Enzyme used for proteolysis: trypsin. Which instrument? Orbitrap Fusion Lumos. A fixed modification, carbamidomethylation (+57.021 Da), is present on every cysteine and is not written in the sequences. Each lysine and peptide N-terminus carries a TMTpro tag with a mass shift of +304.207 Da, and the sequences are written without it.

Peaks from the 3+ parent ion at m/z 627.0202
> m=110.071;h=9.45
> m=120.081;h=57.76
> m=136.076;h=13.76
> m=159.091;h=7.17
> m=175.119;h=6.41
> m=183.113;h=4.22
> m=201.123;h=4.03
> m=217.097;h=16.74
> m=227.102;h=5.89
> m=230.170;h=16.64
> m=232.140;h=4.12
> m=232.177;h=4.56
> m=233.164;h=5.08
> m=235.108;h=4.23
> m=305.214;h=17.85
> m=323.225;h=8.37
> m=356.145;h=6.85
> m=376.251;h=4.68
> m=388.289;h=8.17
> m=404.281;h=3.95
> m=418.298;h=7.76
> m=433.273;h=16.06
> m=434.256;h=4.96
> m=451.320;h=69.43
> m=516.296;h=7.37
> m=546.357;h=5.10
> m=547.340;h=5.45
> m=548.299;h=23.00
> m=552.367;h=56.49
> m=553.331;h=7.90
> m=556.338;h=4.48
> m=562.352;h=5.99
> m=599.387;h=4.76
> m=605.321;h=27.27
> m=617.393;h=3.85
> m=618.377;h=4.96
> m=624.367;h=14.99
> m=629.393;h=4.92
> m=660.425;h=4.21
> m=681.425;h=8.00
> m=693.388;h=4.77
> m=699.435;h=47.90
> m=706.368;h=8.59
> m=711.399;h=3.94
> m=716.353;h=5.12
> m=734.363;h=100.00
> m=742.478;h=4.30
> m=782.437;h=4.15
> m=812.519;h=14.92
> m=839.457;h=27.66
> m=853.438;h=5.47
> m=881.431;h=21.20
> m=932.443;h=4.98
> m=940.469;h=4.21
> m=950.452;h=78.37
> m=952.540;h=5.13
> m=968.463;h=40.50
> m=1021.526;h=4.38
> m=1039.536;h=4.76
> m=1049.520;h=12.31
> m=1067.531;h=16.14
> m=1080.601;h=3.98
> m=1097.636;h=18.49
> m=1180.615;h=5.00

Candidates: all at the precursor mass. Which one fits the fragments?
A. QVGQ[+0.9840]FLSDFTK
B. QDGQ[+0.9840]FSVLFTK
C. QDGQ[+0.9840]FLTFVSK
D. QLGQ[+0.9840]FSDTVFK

It is B, QDGQ[+0.9840]FSVLFTK.

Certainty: 0.99
What each peak is:
- 120.08: imm. F
- 217.10: internal FS-H2O
- 235.11: internal FS
- 305.21: cleaved tag
- 433.27: b1
- 451.32: y1
- 548.30: b2
- 552.37: y2
- 605.32: b3
- 681.43: y3-H2O
- 699.44: y3
- 706.37: a4
- 716.35: b4-H2O
- 734.36: b4
- 812.52: y4
- 853.44: a5
- 881.43: b5
- 940.47: a6
- 950.45: b6-H2O
- 968.46: b6
- 1039.54: a7
- 1049.52: b7-H2O
- 1067.53: b7
- 1180.62: b8